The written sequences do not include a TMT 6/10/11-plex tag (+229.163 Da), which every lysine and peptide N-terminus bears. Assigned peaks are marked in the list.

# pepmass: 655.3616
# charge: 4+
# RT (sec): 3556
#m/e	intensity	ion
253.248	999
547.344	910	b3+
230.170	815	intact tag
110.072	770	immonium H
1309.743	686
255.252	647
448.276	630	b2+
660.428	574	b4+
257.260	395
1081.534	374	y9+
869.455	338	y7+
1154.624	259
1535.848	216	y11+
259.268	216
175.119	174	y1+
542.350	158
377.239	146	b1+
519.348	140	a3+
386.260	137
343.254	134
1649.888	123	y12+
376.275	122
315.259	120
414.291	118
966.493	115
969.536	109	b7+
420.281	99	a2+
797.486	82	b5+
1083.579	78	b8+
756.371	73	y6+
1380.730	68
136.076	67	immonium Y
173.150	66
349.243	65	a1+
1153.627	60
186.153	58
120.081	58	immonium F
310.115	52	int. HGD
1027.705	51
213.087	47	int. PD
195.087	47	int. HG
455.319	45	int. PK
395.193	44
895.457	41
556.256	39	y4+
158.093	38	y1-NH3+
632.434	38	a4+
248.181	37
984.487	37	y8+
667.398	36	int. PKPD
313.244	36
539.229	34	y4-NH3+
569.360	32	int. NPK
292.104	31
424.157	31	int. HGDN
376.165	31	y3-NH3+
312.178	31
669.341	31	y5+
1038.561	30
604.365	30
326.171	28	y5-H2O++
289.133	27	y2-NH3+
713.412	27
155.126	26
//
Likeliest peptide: FAVIHGDNPKPDISIYSMR (almost certain)
Chemical formula: C113[13C]8H190N28[15N]2O32S | Intensity explained: 58% | Bond coverage: 14 of 18 | Protein: Eukaryotic translation initiation factor 3 subunit B (KIW84_051174, A0A9D4WLU4) | Taxon: Pisum sativum

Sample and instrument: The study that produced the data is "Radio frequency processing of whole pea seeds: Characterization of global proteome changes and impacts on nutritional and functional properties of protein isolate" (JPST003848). Derived from Lathyrus oleraceus subsp. oleraceus. Yellow pea seeds were treated with radio frequency processing and the protein isolate was analysed by TMT-labelled global proteomics. Runs are fractions of two TMT plexes; the mixed conditions are labelled within each run. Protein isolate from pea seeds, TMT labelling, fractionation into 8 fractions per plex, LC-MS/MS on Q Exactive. Experimental condition: material: seed protein isolate. The proteins had been digested by trypsin. Instrument | Q Exactive.